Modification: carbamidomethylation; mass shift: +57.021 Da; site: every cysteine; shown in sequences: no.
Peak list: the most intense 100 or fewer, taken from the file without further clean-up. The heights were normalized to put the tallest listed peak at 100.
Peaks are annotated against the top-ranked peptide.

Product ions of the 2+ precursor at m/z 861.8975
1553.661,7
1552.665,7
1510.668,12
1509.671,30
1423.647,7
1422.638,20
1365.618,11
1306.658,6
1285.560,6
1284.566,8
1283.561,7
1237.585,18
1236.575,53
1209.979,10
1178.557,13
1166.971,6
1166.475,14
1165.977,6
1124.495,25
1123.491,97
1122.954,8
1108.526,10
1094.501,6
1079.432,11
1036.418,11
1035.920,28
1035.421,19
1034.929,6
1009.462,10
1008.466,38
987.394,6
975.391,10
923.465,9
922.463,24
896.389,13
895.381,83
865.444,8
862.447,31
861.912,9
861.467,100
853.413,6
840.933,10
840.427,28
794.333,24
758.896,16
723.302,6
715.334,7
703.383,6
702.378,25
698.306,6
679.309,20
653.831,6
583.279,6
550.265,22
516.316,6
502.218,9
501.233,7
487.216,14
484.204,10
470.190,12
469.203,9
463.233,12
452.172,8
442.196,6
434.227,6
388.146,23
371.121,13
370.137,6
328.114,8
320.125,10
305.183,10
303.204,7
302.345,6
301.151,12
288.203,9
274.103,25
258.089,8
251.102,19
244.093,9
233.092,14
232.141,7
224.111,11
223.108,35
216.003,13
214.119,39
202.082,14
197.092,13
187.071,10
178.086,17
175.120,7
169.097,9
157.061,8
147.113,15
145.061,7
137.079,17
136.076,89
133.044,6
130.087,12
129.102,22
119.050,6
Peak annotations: 1123.49 (y(10)) | 895.38 (y(8)) | 1236.58 (y(11)) | 214.12 (b(2)) | 1008.47 (y(9)) | 1509.67 (y(14)) | 274.10 (int SGE) | 1124.50 (y(10)+i) | 794.33 (y(7)) | 388.15 (int NSGE) | 129.10 (y(1)-18) | 550.27 (y(5)) | 1422.64 (y(13)) | 679.31 (y(6)) | 1237.59 (y(11)+i) | 147.11 (y(1)) | 487.22 (b(5)) | 202.08 (int NS) | 896.39 (y(8)+i) | 197.09 (b(2)-17) | 463.23 (y(4)) | 1510.67 (y(14)+i) | 301.15 (b(3)) | 130.09 (y(1)-17) | 470.19 (b(5)-17) | 1365.62 (y(12)) | 1009.46 (y(9)+i) | 187.07 (int GE) | 469.20 (b(5)-18) | 303.20 (y(3)) | 145.06 (int SG) | 1423.65 (y(13)+i) | 698.31 (b(7)-17) | 133.04 (immonium C(cam)) | 583.28 (b(6)-17)
Peptide matches:
#1 VNSGEIDITDESCGVK | 99%
PTMs: only the fixed ones | Theoretical neutral mass: 1721.7778 Da | Precursor error: +1.5 ppm | Share of listed intensity explained: 46% | Backbone bonds with an ion: 13 of 15 | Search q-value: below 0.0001 | Protein match: Rab2a/ P-loop containing nucleoside triphosphate hydrolase superfamily protein (QR46_4030, A0A132NPN4) | Residues: 174-189 | Neutral mass: 1721.780 Da | Residues whose order the peaks leave open: V1-N2, G14-V15
Another precursor seems to contribute: TKEEDAADDPDDGDGEGYGEVEIR, 3+, precursor 861.36. Ions: 175.12 (y(1)) | 288.20 (y(2)) | 516.32 (y(4)) | 702.38 (y(6)) | 865.44 (y(7)) | 922.46 (y(8)) | 975.39 (b(9)) | 1108.53 (y(10))

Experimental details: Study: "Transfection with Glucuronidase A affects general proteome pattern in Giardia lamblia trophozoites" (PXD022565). This sample is of Giardia duodenalis assemblage B origin. Sample details: strain: WBC6; material: trophozoites; genotype: wild type (untransfected); medium: modified TYI-S-33. The sample was digested using trypsin. MS/MS on Q Exactive HF, fragmentation by HCD.